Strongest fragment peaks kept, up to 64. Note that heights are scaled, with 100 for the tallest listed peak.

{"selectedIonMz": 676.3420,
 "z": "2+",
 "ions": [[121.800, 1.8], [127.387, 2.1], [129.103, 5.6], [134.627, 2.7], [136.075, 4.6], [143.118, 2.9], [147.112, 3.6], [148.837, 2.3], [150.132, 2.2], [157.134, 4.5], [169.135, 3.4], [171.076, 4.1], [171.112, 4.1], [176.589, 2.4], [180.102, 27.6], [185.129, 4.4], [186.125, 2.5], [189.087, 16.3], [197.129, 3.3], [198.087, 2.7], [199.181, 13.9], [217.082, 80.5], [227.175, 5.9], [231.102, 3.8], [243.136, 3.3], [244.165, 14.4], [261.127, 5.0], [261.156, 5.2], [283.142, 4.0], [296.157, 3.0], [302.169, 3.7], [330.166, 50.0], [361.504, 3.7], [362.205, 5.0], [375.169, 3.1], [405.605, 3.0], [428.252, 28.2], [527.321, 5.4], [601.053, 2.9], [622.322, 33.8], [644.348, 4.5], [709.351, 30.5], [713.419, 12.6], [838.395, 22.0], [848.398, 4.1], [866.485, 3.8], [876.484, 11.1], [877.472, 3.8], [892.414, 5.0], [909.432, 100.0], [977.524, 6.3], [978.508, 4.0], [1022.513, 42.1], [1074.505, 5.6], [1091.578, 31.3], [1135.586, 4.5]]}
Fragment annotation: y1+ +K = 147.112; y2+ +N = 261.156; y3+ +T = 362.205; y5+ +PY = 622.322; y6+ +S = 709.351; y7+ +E = 838.395; y8+ +A = 909.432; y9+ +I = 1022.513; b2+ +SE = 217.082; b3+ +L = 330.166; y1-H2O+ = 129.103; a2+ = 189.087; a3+ = 302.169; internal-IA-CO = 157.134; internal-IA = 185.129; internal-LI-CO = 199.181; internal-LI = 227.175; internal-EL = 243.136; Imm-Y = 136.075
Top candidate: SELIAESPYTNK (high, 99%)
Mods: none
Calculated monoisotopic mass: 1350.6667 Da
Backbone bonds with an ion: 9 of 11
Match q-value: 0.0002
Protein: Tight junction protein ZO-1-like isoform X1 (LOC113499368, A0A7E5W4N3)
Position in protein: 1703-1714

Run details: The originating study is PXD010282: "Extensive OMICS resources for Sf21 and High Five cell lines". Species in the dataset: Spodoptera frugiperda and Trichoplusia ni. Sample details: strain: High Five; material: cells; extract: tryptic peptides, high pH reversed-phase prefractionated; method: MaxQuant Andromeda peak list, HCD FTMS. Proteins were cut into peptides with trypsin. Where isotope peaks gave a fragment's charge, it was converted to its singly charged m/z.